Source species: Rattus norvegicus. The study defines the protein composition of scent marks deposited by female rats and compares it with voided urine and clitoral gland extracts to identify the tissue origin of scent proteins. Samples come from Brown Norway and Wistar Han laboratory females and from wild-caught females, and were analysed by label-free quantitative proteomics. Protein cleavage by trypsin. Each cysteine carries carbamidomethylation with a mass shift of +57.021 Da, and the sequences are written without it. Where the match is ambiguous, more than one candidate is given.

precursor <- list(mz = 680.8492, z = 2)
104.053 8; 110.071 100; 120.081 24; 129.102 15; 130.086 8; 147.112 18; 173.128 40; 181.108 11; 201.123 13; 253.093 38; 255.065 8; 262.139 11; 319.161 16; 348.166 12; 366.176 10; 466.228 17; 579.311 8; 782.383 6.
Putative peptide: HDLLTMAIFGDK
Probability: 99%
PTMs: none
Monoisotopic mass: 1359.6857 Da
Error: -1.3 ppm
Backbone bonds with an ion: 7 of 11
From protein: Pro-epidermal growth factor (Egf, P07522)
Protein positions: 248-259
Protein's organism: Rattus norvegicus
Measured neutral mass: 1359.684 Da
Residues whose order the peaks leave open: H1-D2, L4-A7
Assignments: 104.053 M immonium | 110.071 H immonium | 120.081 F immonium | 129.102 y1-H2O | 130.086 y1-NH3 | 147.112 y1 | 253.093 b2 | 262.139 y2 | 319.161 y3 | 348.166 b3-H2O | 366.176 b3 | 466.228 y4 | 579.311 y5 | 782.383 b7